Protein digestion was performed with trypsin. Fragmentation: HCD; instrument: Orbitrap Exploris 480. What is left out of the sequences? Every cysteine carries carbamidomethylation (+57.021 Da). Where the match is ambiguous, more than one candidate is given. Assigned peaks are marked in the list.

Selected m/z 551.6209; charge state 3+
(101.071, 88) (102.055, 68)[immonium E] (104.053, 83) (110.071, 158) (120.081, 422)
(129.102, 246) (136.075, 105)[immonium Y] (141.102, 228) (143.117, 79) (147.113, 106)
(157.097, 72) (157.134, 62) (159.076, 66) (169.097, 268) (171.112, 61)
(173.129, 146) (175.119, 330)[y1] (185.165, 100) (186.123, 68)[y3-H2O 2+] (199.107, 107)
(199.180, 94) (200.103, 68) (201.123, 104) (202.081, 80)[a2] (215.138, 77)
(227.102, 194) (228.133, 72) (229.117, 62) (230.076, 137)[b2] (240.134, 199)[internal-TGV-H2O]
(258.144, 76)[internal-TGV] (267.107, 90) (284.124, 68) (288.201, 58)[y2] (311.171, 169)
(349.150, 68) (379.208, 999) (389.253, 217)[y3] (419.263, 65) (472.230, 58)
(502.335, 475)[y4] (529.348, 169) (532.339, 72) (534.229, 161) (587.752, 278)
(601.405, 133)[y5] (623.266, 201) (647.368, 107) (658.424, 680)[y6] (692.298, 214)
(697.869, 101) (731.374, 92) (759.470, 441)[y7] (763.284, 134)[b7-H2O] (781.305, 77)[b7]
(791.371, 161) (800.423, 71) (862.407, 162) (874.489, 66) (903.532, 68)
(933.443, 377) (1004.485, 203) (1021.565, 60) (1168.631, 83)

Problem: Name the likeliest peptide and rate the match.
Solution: NDTEYGTLTGVITLR - confident
Probable co-eluting peptide: HEVEVHCPADAIPEFFNIDLSGKK/5 at m/z 551.27, with y1 147.113, b2 267.107, y4 419.263, y6 647.368, y9 1021.565, y10 1168.631